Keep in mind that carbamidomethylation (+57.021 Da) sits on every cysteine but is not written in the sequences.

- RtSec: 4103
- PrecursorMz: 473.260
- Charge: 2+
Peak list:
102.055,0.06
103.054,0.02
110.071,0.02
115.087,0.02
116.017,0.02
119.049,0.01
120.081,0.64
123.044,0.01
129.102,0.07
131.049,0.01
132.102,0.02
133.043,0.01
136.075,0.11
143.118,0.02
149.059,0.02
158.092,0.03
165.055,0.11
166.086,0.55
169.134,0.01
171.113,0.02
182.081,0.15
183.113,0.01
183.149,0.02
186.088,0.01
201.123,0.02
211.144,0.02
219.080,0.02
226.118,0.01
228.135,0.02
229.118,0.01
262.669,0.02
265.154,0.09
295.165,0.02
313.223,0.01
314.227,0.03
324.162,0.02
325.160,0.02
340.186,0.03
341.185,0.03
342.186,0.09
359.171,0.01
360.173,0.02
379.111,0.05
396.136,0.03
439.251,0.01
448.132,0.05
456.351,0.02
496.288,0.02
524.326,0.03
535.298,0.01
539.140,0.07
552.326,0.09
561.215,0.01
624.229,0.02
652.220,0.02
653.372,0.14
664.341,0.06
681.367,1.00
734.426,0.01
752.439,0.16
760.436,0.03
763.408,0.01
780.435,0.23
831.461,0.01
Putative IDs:
- NARPLEVF, 0.99
Modified residues: none
Formula: C43H68N12O12
Bonds covered: 6 of 7
Protein: Small COPII coat GTPase SAR1B (SAR1B, Q9Y6B6)
Position in protein: 169-176
Order not shown by the fragments: P4-L5
Peak annotations: 102.055: imm. E | 120.081: imm. F | 158.092: a2+ | 166.086: y1+ | 183.149: internal-PL-CO | 186.088: b2+ | 201.123: internal-EV-CO | 211.144: internal-PL | 229.118: internal-EV | 265.154: y2+ | 325.160: b3-NH3+ | 340.186: internal-PLE | 341.185: b6++ | 342.186: b3+ | 439.251: internal-PLEV | 496.288: internal-RPLE | 524.326: a5+ | 535.298: b5-NH3+ | 552.326: b5+ | 653.372: a6+ | 664.341: b6-NH3+ | 681.367: b6+ | 752.439: a7+ | 760.436: y6+ | 763.408: b7-NH3+ | 780.435: b7+ | 831.461: y7+

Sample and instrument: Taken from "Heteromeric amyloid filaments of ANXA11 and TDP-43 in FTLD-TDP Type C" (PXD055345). Organism: Homo sapiens. The sample: material: prefrontal cortex, sarkosyl-insoluble filament extract; clinical group: FTLD-TDP type C; extract: sarkosyl-insoluble, chymotrypsin digest; fraction: 2. The digest was prepared with chymotrypsin. Instrument = Q Exactive Plus; fragmentation = HCD.